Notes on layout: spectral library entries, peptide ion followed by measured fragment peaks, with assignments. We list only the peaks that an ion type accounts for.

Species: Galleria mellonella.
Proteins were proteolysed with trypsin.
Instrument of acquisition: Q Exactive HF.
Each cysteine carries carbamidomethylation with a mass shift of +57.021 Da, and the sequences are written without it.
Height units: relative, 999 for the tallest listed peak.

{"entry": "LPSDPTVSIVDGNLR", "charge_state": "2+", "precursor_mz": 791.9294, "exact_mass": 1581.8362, "mz": [201.124,211.145,280.166,282.109,288.204,298.176,300.120,385.210,395.192,413.204,459.268,498.220,574.295,585.828,593.297,597.290,673.365,682.376,710.369,726.878,735.385,779.399,782.925,783.410,786.446,873.482,972.549,1073.594,1152.640,1170.650,1285.681,1372.709], "y": [31,135,85,123,28,106,499,55,83,320,456,52,126,109,26,47,239,33,34,22,197,27,27,29,156,685,218,155,42,999,133,253], "label": ["int. TV","b2","b3-H2O","int. PSD-H2O","y2","b3","int. PSD","a4","b4-H2O","b4","y4","int. PSDPT","y5","y11^2","b6-H2O","int. PSDPTV","y6","a7","b7","y14-NH3^2","y14^2","b8-H2O","prec-H2O^2","prec-NH3^2","y7","y8","y9","y10","y11-H2O","y11","y12","y13"]}
Reliability: almost certain

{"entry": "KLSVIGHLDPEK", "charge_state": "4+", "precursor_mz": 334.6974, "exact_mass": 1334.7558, "mz": [214.191,223.156,224.176,225.161,227.103,242.187,251.150,258.145,276.152,301.224,308.172,311.207,312.193,329.221,355.199,366.178,369.693,373.209,398.204,400.292,410.277,411.264,421.259,423.199,428.287,454.748,488.235,601.320,738.382,795.399], "y": [33,49,103,125,256,310,82,147,120,42,349,100,58,261,66,224,118,999,308,117,39,33,35,599,208,82,96,198,36,104], "label": ["a2","int. HL-CO","b2-H2O","b2-NH3","int. PE","b2","int. HL","y2-H2O","y2","a3","int. IGH","b3-H2O","b3-NH3","b3","y3-H2O","int. HLD","y6^2","y3","y7^2","a4","b4-H2O","b4-NH3","int. IGHL","int. GHLD","b4","y8^2","y4","y5","y6","y7"]}
Reliability: almost certain

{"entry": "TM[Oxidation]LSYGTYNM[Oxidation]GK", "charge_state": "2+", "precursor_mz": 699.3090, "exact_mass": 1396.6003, "mz": [204.134,249.090,287.173,298.178,351.172,362.177,401.215,431.200,465.215,564.278,628.279,722.346,786.350,949.409,972.442,973.443,1036.448,1085.531,1149.526,1150.528], "y": [92,999,101,178,215,210,156,166,178,126,124,339,397,220,249,256,441,279,223,272], "label": ["y2","b2","y3-CH4SO","b3-CH4SO","y3","b3","y4-CH4SO","b4-H2O","y4","y5-CH4SO","y5","y7-CH4SO","y7","y8","y9-CH4SO","y9-CH4SO 13C","y9","y10-CH4SO","y10","y10 13C"]}
Reliability: almost certain

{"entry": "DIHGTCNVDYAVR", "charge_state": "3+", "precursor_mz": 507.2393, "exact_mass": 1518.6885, "mz": [201.124,229.116,257.161,274.188,296.136,328.200,345.226,348.164,350.136,366.179,423.198,491.260,524.250,605.305,623.316,666.267,684.278,722.387,798.323,819.397], "y": [86,42,124,193,38,56,279,59,98,206,93,42,168,84,999,52,117,99,310,101], "label": ["a2","b2","y2-NH3","y2","int. HGT","y3-NH3","y3","b3-H2O","int. DYA","b3","b4","y4-NH3","b5","y5-H2O","y5","b6-H2O","b6","y6","b7","y7-NH3"]}
Reliability: almost certain

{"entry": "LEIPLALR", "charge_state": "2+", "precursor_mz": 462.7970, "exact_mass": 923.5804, "mz": [211.145,215.140,243.135,271.177,282.182,285.193,288.203,342.215,359.241,395.266,455.300,472.326,552.352,569.379,665.443,682.463,793.494,811.505], "y": [62,392,486,30,93,141,17,32,81,32,11,97,72,999,14,248,15,80], "label": ["int. IP","a2","b2","y2-NH3","int. PLA","y5^2","y2","y3-NH3","y3","int. IPLA","y4-NH3","y4","y5-NH3","y5","y6-NH3","y6","y7-H2O","y7"]}
Reliability: almost certain